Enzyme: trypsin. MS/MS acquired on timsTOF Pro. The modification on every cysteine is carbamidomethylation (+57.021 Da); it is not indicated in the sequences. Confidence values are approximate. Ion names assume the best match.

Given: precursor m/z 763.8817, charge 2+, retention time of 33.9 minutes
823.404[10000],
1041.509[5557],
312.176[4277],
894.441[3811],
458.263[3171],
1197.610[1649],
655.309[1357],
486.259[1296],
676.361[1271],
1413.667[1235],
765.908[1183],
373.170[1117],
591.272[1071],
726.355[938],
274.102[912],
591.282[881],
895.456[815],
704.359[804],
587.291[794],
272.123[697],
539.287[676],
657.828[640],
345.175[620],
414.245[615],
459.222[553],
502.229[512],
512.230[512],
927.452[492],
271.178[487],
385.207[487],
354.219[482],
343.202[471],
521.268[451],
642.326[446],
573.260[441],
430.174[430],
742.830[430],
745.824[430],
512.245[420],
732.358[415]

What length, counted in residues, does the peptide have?
Its length is 14 residues.

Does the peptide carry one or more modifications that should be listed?
No reportable modification.

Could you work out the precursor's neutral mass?
By the relation M = (m/z − 1.00728) × 2, M is 1525.749 Da.

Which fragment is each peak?
- 312.18: y2
- 655.31: y5
- 726.36: y6
- 823.40: y7
- 894.44: y8
- 1041.51: y9
- 521.27: y9++
- 1197.61: y11
- 1413.67: y13
- 486.26: b5
- 704.36: b7
- 512.25: y9-H2O++
- 458.26: a5
- 676.36: a7
- 272.12: internal DGV
- 274.10: internal TDG
- 373.17: internal TDGV
- 512.23: internal PADLD

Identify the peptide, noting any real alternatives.
LTDGVFAPADLDHR - 0.99

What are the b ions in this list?
b5 and b7.